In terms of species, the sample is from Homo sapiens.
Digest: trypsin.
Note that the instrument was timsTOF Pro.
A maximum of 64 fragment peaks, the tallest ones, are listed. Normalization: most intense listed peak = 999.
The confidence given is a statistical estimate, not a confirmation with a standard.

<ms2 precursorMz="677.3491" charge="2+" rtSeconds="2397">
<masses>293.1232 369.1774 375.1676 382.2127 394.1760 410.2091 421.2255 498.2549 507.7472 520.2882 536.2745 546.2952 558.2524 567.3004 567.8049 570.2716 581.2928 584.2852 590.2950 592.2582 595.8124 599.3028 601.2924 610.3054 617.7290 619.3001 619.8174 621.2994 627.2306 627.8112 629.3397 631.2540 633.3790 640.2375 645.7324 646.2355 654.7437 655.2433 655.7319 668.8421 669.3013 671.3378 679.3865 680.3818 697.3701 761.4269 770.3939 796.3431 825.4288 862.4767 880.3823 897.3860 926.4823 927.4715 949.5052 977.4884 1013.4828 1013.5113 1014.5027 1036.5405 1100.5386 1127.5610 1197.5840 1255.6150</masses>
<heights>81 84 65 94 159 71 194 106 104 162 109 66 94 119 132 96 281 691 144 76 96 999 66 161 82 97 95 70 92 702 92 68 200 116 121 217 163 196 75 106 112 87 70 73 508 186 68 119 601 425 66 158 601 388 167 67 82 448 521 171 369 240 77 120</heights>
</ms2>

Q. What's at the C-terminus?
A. R, arginine.

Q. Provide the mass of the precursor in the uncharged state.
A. With 1.00728 as the proton mass, (m/z − 1.00728) × 2 = 1352.684 Da.

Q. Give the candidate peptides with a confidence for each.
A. VGPSSTQLYM[Oxidation]VR
Conf.: 0.99

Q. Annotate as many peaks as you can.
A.
421.2255: y3 +M[Oxidation]VR
584.2852: y4 +Y
697.3701: y5 +L
825.4288: y6 +Q
926.4823: y7 +T
1013.5113: y8 +S
1100.5386: y9 +S
1197.5840: y10 +P
599.3028: y10^2+
627.8112: y11^2+ +G
770.3939: b8
520.2882: y4-CH4SO
761.4269: y6-CH4SO
862.4767: y7-CH4SO
949.5052: y8-CH4SO
498.2549: y8-H2O^2+
1036.5405: y9-CH4SO
567.3004: y10-CH4SO^2+
590.2950: y10-H2O^2+
595.8124: y11-CH4SO^2+
619.3001: y11-NH3^2+
410.2091: b5-H2O
668.8421: p-NH3^2+
567.8049: y10-CH4SO^2+ iso1

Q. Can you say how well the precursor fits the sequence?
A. Compared with the calculated m/z (677.3452), the error amounts to +5.8 ppm.

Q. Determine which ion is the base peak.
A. The ion at m/z 599.3028 is y10^2+, corresponding to the last 10 residues (PSSTQLYMVR), charge 2+.

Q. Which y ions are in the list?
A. y3, y4, y5, y6, y7, y8, y9, y10 and y11.